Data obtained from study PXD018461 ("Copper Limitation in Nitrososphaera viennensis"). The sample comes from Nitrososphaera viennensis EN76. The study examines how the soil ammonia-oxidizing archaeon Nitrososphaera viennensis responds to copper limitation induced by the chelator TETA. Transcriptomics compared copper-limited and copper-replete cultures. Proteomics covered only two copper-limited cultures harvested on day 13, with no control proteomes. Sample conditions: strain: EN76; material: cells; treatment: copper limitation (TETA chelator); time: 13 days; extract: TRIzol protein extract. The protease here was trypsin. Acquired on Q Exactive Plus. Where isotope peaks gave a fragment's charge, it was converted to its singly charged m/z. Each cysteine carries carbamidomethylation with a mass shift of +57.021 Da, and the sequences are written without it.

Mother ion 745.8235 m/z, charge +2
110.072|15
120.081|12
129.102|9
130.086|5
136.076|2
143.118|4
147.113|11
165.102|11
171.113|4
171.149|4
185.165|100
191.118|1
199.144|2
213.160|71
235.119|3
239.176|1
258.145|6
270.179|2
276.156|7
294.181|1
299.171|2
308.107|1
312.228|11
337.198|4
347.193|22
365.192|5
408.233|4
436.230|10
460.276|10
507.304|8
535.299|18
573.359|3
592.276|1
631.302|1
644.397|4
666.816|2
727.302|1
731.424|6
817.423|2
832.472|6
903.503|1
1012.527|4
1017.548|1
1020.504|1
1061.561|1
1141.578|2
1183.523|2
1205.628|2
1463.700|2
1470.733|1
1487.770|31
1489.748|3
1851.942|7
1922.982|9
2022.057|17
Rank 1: FCPDHYDVYFK
Est. probability: 0.90
Molecular formula: C71H91N15O19S; Calculated mass: 1489.6336 Da; Bonds covered: 3 of 10; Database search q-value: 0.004; Species: Nitrososphaera viennensis; Residues whose order the peaks leave open: F1-C2, P3-Y9
Labelled peaks: 147.113 -> y1, 294.181 -> y2, 592.276 -> y9²⁺, 308.107 -> b2, 129.102 -> y1-H2O, 130.086 -> y1-NH3, 110.072 -> immonium H, 120.081 -> immonium F, 136.076 -> immonium Y